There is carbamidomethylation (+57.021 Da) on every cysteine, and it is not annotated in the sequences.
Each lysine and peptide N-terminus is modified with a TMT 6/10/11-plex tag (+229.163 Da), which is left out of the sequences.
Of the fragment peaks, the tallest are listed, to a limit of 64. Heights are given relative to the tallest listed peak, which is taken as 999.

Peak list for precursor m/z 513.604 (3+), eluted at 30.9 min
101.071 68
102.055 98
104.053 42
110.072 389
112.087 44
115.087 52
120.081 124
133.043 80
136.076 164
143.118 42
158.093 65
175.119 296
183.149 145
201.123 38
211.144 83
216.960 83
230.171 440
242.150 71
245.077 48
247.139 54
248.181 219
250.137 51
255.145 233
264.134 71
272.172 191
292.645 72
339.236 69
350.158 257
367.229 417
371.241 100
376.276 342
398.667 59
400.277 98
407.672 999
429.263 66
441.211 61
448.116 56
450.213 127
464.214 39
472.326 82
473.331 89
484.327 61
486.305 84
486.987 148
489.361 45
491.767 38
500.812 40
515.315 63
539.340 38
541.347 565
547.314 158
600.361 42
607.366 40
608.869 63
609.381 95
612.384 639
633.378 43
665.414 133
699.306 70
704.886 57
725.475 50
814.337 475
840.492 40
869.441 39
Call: HCGDDIAGLVPR, 0.99
Molecular formula: C62[13C]4H108N19[15N]O20S
Explained intensity: 64%
Backbone bonds with an ion: 11 of 11
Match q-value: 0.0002
Protein: UPF2, regulator of nonsense mediated mRNA decay (Upf2, A0ABK0L3P4)
Position in protein: 321-332
Observed mass: 1537.790 Da
What each peak is: y1 (175.119); y2 (272.172); y3 (371.241); y4 (484.327); y5 (541.347); y6 (612.384); y7 (725.475); y8 (840.492); b1 (367.229); b2 2+ (264.134); b3 2+ (292.645); b4 (699.306); b4 2+ (350.158); b5 (814.337); b5 2+ (407.672); b6 2+ (464.214); y1-NH3 (158.093); y2-NH3 (255.145); b5-H2O 2+ (398.667); a1 (339.236); internal-IAG (242.150); internal-CGDD (448.116); imm H (110.072); imm R-NH3 (112.087); imm C(cam) (133.043); cleaved tag (230.171)

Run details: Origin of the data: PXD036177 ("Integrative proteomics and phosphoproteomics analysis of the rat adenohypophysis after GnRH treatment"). Sample: Rattus norvegicus. Recorded for this sample: material: adenohypophysis; multiplexed conditions: negative control and GnRH (gonadorelin) treated. Protein cleavage by trypsin. Fragment spectra were generated by HCD and measured on Q Exactive HF.